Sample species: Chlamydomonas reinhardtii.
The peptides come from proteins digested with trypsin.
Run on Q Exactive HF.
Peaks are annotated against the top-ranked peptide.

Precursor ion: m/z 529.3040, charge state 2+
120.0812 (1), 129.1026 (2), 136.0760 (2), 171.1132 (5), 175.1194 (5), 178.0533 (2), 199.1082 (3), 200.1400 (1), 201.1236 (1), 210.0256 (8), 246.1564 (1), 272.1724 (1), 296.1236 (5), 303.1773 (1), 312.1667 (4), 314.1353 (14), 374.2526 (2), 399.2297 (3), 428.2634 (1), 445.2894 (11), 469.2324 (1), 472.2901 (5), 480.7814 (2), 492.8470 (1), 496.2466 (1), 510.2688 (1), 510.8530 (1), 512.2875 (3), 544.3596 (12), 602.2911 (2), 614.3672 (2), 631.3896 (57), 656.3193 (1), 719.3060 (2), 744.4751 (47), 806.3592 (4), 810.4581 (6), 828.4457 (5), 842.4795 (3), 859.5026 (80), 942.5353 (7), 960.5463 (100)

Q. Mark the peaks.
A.
171.11	a2
175.12	y1
199.11	b2
200.14	int(AK)
201.12	int(LS)
246.16	y2
296.12	b3-H2O
314.14	b3
374.25	y3
428.26	y4-NH3
445.29	y4
480.78	y9^2+
496.25	b5-H2O
544.36	y5
614.37	y6-NH3
631.39	y6
744.48	y7
842.48	y8-NH3
859.50	y8
942.54	y9-H2O
960.55	y9

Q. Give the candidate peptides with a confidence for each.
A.
1. PTDLSVAKAR (0.99)

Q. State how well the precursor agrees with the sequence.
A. That is an error of +0.7 ppm, since the calculated m/z is 529.3037.

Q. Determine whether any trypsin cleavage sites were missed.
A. 1 skipped, after K8.

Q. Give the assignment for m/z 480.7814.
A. The peak at m/z 480.7814 comes from y9^2+, that is, the last 9 residues (TDLSVAKAR), charge 2+.